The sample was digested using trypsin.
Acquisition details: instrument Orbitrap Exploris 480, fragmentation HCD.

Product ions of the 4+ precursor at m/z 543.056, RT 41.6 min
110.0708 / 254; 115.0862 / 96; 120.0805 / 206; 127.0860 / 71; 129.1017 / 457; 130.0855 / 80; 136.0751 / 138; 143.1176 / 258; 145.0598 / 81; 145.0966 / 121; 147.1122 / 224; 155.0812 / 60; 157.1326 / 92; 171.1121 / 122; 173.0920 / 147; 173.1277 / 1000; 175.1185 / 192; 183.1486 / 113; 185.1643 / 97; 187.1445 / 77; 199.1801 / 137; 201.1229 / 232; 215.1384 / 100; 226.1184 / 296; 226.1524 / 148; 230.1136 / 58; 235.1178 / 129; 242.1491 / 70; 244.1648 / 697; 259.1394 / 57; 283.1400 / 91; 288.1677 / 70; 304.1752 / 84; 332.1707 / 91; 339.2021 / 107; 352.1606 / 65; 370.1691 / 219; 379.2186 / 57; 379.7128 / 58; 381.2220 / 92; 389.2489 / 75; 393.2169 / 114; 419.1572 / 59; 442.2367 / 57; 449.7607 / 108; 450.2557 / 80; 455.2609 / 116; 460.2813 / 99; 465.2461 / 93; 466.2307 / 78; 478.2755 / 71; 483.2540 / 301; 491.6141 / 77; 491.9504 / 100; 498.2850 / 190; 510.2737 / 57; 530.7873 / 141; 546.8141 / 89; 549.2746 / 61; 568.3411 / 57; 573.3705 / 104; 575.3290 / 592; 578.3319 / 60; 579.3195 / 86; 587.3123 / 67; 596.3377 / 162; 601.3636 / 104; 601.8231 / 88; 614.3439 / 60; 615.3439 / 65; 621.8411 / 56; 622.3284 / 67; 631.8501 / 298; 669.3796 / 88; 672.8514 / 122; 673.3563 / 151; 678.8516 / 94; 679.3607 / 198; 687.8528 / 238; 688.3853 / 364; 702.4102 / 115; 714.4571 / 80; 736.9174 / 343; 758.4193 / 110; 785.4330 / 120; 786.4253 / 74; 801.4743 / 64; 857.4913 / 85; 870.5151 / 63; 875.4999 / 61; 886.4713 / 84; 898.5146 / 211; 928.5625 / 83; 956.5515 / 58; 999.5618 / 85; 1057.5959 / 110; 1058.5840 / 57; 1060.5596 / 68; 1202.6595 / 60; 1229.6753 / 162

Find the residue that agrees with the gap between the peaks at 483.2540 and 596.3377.
Gap: 113.0837 | Match: leucine or isoleucine (L/I) | Residue mass: 113.0841

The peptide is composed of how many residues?
Its length is 20 residues.

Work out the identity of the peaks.
m/z 110.0708: imm(H)
m/z 120.0805: imm(F)
m/z 129.1017: y1-H2O
m/z 130.0855: y1-NH3
m/z 145.0598: b2
m/z 147.1122: y1
m/z 226.1524: y2-H2O
m/z 244.1648: y2
m/z 283.1400: internal-GPQ
m/z 288.1677: y5++
m/z 332.1707: internal-PPH
m/z 339.2021: internal-PQI
m/z 352.1606: b4-H2O
m/z 370.1691: b4
m/z 381.2220: y3
m/z 442.2367: internal-LGDR
m/z 455.2609: a5
m/z 465.2461: b5-H2O
m/z 466.2307: b5-NH3
m/z 478.2755: y4
m/z 483.2540: b5
m/z 491.6141: y13+++
m/z 491.9504: y13+++ iso1
m/z 568.3411: a6
m/z 575.3290: y5
m/z 578.3319: b6-H2O
m/z 596.3377: b6
m/z 631.8501: y11++
m/z 688.3853: y12++
m/z 736.9174: y13++

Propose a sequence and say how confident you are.
#1 SGPQILTPLGDRFVIPPHPK (99%)

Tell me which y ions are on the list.
y1, y2, y3, y4, y5, y11, y12 and y13.

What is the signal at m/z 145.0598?
m/z 145.0598 = b2; the first 2 residues (SG), charge 1+.

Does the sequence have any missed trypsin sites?
Missed cleavage count: 1; located after R12.

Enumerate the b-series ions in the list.
b2, b4, b5 and b6.